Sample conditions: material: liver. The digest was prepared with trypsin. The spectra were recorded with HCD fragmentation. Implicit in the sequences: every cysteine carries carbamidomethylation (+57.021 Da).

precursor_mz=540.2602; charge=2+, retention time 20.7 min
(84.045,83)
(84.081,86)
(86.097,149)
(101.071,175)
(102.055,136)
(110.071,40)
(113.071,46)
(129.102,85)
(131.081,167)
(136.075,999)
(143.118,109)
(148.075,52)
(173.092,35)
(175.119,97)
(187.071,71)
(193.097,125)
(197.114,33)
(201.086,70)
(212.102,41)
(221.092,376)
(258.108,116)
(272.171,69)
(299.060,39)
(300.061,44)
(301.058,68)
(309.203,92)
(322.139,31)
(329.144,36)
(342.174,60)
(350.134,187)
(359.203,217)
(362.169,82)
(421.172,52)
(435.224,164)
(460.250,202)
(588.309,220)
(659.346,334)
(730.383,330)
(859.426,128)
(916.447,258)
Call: YGEAAQTPSR (99%)
Matched intensity: 76%; Order taken from the database: P8-S9
Fragment assignments: 175.119 (y1+), 359.203 (y3+), 460.250 (y4+), 588.309 (y5+), 659.346 (y6+), 730.383 (y7+), 859.426 (y8+), 916.447 (y9+), 221.092 (b2+), 350.134 (b3+), 421.172 (b4+), 342.174 (y3-NH3+), 193.097 (a2+), 322.139 (a3+), 173.092 (internal-EA-CO), 187.071 (internal-GE), 201.086 (internal-EA), 258.108 (internal-GEA), 329.144 (internal-GEAA), 84.045 (immonium E-H2O), 101.071 (immonium Q), 102.055 (immonium E), 136.075 (immonium Y)